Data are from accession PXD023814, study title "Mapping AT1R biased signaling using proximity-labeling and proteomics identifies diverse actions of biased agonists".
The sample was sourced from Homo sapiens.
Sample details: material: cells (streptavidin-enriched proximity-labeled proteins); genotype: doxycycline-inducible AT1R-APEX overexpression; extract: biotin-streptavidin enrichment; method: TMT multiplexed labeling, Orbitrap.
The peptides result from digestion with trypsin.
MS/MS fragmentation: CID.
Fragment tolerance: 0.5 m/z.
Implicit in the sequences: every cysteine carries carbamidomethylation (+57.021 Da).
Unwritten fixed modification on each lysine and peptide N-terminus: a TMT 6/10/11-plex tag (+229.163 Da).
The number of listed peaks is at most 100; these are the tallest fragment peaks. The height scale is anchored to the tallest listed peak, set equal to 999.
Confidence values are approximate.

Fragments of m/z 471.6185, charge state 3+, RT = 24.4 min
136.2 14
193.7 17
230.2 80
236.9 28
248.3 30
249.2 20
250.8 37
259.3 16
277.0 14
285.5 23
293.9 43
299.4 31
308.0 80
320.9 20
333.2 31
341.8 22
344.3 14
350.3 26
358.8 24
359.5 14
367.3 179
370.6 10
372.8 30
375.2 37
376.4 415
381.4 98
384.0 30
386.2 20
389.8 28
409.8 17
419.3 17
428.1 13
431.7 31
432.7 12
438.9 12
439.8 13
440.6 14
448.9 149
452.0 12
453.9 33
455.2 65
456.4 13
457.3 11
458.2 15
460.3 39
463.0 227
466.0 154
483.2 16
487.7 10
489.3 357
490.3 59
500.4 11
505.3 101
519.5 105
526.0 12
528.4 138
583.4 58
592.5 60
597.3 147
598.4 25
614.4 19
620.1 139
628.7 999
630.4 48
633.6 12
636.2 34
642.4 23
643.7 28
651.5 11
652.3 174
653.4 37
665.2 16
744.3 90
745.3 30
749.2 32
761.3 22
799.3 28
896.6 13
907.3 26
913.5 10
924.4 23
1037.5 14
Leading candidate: RNNFYIK
Estimated probability: 99%
Mods: only the fixed ones | Elemental formula: C60[13C]8H107N15[15N]2O15 | Bonds covered: 6 of 6 | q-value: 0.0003 | Protein match: Band 4.1-like protein 3 (EPB41L3, Q9Y2J2) | Protein positions: 344-350 | Taxon: Homo sapiens | Measured neutral mass: 1411.834 Da | Order taken from the database: none
Fragment ions: 376.4 -> y1 | 489.3 -> y2 | 652.3 -> y3 | 386.2 -> b1 | 250.8 -> b2^2 | 308.0 -> b3^2 | 761.3 -> b4 | 381.4 -> b4^2 | 924.4 -> b5 | 463.0 -> b5^2 | 519.5 -> b6^2 | 448.9 -> y5-NH3^2 | 597.3 -> b3-NH3 | 744.3 -> b4-NH3 | 466.0 -> precursor-H2O^3 | 490.3 -> y2 isotope | 598.4 -> b3-NH3 isotope | 653.4 -> y3 isotope | 745.3 -> b4-NH3 isotope